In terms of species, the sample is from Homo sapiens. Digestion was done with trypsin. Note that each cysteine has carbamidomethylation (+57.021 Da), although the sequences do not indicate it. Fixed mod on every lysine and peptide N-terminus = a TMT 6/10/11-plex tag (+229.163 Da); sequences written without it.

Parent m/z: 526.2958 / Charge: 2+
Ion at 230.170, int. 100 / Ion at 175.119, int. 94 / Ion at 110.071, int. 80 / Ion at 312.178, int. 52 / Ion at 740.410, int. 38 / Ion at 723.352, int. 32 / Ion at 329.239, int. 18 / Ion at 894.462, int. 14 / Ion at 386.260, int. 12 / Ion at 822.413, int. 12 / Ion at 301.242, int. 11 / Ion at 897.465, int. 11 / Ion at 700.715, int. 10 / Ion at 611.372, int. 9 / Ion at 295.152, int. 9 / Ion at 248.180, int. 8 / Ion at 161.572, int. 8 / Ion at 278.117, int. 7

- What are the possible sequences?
  VGPAGEHR
Reliability: secure, 99%
Runners-up: none

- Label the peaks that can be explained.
  y1 (175.119), y2 (312.178), y7 (723.352), b1 (329.239), b2 (386.260), b5 (611.372), b6 (740.410), y2-NH3 (295.152), a1 (301.242), imm(H) (110.071), cleaved tag (230.170)

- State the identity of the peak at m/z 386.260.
  The ion b2 accounts for m/z 386.260: the first 2 residues (VG), charge 1+.

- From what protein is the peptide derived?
  Tyrosine-protein kinase JAK3 (JAK3, P52333), residues 309 to 316.

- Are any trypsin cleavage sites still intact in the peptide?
  It has none.